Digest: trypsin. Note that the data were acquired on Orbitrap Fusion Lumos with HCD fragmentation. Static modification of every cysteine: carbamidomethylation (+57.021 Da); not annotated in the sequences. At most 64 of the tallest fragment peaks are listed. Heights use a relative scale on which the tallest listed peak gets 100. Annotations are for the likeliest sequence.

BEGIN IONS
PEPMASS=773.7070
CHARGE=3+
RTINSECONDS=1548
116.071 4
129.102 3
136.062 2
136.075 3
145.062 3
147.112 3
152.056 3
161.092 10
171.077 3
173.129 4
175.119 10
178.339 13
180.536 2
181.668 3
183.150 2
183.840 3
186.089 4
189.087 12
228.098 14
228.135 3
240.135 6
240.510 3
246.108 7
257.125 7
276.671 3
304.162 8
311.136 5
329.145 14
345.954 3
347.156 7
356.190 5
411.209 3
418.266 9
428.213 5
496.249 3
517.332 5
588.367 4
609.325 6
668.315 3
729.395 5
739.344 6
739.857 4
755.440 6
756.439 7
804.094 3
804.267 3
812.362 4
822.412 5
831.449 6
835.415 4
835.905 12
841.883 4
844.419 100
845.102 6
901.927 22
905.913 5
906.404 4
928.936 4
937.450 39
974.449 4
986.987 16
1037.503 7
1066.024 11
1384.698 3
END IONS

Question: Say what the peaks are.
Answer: SG internal (145.06), a2 (161.09), b2-H2O (171.08), y1 (175.12), b2 (189.09), b3-H2O (228.10), b3 (246.11), y2 (304.16), b4-H2O (329.15), b4 (347.16), b5-H2O (428.21), y12++ (739.34), y6 (831.45), y14-H2O++ (835.42), y14-NH3++ (835.91), y14++ (844.42), y15++ (901.93), y16-NH3++ (928.94), y16++ (937.45), y17++ (986.99), y18++ (1037.50), y19++ (1066.02)

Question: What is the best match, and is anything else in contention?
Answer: TSGTVADPITEAETDNRKEER, 99%

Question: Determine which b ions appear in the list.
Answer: b2, b3 and b4.

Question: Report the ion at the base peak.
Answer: Assignment for m/z 844.419: y14++, i.e. the last 14 residues (PITEAETDNRKEER), charge 2+.

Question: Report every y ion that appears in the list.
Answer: y1, y2, y6, y12, y14, y15, y16, y17, y18 and y19.